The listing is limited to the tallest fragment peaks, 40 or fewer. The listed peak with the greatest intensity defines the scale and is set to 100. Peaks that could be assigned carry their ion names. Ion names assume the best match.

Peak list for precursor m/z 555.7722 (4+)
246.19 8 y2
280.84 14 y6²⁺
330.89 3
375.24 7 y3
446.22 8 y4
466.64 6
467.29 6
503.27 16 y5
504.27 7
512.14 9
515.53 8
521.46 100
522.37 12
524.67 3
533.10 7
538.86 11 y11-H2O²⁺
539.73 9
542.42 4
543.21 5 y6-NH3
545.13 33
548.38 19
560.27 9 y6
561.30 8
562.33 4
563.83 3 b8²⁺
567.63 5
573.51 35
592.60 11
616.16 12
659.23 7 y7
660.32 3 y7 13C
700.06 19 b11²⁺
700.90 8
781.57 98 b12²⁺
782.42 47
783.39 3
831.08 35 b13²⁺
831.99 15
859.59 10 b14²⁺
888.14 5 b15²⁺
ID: [TMT6plex]-NAHS[Formyl]ATTWSGQYVGGAEAR
Match confidence: 30%
Also possible: [TMT6plex]-NAHSAT[Formyl]TWSGQYVGGAEAR 20%; [TMT6plex]-NAHSATT[Formyl]WSGQYVGGAEAR 20%; [TMT6plex]-NAHSATTWS[Formyl]GQYVGGAEAR 10%
These differ only in where the modification sits.
Species: Streptomyces avidinii
Precursor neutral mass: 2219.060 Da

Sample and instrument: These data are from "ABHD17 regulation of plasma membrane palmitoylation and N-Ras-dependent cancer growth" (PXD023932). Species sampled: Homo sapiens. Experimental condition: strain: OCI-AML3; material: cells. The peptides result from digestion with trypsin. Fragment ions were generated by CID. Fragment m/z values are accurate only to about 0.5.